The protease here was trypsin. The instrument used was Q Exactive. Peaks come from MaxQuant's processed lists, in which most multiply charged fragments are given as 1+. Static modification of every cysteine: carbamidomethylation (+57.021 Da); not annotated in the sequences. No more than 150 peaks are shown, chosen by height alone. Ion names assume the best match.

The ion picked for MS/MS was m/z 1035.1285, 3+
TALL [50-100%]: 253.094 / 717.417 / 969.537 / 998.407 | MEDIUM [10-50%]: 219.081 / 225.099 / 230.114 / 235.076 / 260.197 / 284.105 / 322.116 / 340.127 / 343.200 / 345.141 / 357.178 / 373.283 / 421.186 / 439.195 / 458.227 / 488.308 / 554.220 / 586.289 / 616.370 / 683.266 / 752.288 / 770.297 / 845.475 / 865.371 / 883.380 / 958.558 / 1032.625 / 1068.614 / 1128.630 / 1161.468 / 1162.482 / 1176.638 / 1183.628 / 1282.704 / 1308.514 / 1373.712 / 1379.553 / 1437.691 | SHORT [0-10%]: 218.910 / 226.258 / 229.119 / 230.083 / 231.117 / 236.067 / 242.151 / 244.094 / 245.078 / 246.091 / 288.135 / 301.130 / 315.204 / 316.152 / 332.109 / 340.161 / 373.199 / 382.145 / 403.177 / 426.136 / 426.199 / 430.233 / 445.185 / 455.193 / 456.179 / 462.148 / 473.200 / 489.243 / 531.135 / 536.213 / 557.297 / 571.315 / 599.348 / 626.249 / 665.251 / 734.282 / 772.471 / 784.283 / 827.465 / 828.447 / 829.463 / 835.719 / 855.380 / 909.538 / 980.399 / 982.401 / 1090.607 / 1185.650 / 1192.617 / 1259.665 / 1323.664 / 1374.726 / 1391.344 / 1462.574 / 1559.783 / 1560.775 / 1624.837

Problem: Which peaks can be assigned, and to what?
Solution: 260.20: y2 +IK, 373.28: y3 +I, 488.31: y4 +D, 616.37: y5 +Q, 717.42: y6 +T, 845.48: y7 +Q, 958.56: y8 +L, 1176.64: y10 +SM, 1323.66: y11 +M[Oxidation], 1437.69: y12 +N, 253.09: b2 +DH, 340.13: b3 +S, 439.20: b4 +V, 554.22: b5 +D, 683.27: b6 +E, 770.30: b7 +S, 883.38: b8 +L, 998.41: b9 +D, 1161.47: b10 +Y, 1308.51: b11 +M[Oxidation], 1379.55: b12 +A, 599.35: y5-NH3, 827.47: y7-H2O, 828.45: y7-NH3, 1259.67: y11-CH4SO, 1373.71: y12-CH4SO, 1559.78: y13-CH4SO, 322.12: b3-H2O, 421.19: b4-H2O, 536.21: b5-H2O, 665.25: b6-H2O, 752.29: b7-H2O, 865.37: b8-H2O, 980.40: b9-H2O, 1462.57: b13-H2O, 225.10: a2, 219.08: internal M[Oxidation]A, 229.12: internal LD, 230.11: internal QT, 235.08: internal M[Oxidation]S, 242.15: internal LQ, 244.09: internal QD, 245.08: internal DE, 288.14: internal TW, 301.13: internal WN, 316.15: internal SLD, 332.11: internal DES, 343.20: internal LQT, 345.14: internal TQD, 357.18: internal QDI, 382.15: internal YM[Oxidation]A, 426.14: internal DYM[Oxidation], 458.23: internal TQDI, 473.20: internal QTQD, 231.12: internal QT M+1, 1374.73: y12-CH4SO M+1, 1560.78: y13-CH4SO M+1

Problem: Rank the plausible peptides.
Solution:
1) DHSVDESLDYM[Oxidation]ATWNM[Oxidation]SMLQTQDIIK (prob. 90%)
2) DHSVDESLDYM[Oxidation]ATWNMSM[Oxidation]LQTQDIIK (prob. 10%)

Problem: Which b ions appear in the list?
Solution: b2, b3, b4, b5, b6, b7, b8, b9, b10, b11 and b12.

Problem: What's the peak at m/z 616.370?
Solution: m/z 616.370 corresponds to y5, i.e. the last 5 residues (QDIIK), charge 1+.

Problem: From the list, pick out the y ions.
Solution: y2, y3, y4, y5, y6, y7, y8, y10, y11 and y12.